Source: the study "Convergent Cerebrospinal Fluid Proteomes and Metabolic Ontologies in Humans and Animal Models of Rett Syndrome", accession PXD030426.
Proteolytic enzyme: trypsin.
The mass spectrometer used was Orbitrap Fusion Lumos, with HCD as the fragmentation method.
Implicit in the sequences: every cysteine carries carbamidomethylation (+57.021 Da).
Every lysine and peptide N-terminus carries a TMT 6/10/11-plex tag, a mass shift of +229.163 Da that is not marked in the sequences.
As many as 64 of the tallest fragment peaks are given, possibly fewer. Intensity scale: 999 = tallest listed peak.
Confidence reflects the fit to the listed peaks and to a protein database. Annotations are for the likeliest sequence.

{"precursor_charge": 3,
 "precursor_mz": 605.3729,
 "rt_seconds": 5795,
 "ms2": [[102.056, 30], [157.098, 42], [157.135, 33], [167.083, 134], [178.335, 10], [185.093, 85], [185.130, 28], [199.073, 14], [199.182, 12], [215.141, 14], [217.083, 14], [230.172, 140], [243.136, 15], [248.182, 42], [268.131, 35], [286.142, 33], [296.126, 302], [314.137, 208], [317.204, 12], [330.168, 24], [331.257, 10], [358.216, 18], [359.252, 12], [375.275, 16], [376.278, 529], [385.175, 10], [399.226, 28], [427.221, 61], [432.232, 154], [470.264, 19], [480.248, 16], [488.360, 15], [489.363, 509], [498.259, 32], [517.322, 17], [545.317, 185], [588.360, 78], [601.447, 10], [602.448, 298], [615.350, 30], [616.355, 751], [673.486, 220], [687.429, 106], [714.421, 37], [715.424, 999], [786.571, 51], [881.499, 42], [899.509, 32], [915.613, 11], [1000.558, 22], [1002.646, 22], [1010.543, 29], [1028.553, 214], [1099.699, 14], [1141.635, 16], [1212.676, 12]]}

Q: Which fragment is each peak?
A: 376.278 y1 +K | 489.363 y2 +L | 602.448 y3 +L | 673.486 y4 +A | 786.571 y5 +L | 915.613 y6 +E | 1002.646 y7 +S | 1099.699 y8 +P | 317.204 b1 +S | 432.232 b2 +D | 545.317 b3 +L | 616.355 b4 +A | 715.424 b5 +V | 899.509 b7 +PS | 1028.553 b8 +E | 1141.635 b9 +L | 1212.676 b10 +A | 359.252 y1-NH3 | 881.499 b7-H2O | 1010.543 b8-H2O | 517.322 a3 | 588.360 a4 | 687.429 a5 | 1000.558 a8 | 157.098 PS-CO internal | 157.135 LA-CO internal | 167.083 PS-H2O internal | 185.093 PS internal | 185.130 LA internal | 199.073 SE-H2O internal | 215.141 EL-CO internal | 217.083 SE internal | 243.136 EL internal | 296.126 PSE-H2O internal | 314.137 PSE internal | 330.168 SEL internal | 399.226 DLAV internal | 427.221 PSEL internal | 498.259 PSELA internal | 102.056 imm E | 230.172 intact tag

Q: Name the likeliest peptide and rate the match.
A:
1. SDLAVPSELALLK	0.99

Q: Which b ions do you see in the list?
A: b1, b2, b3, b4, b5, b7, b8, b9 and b10.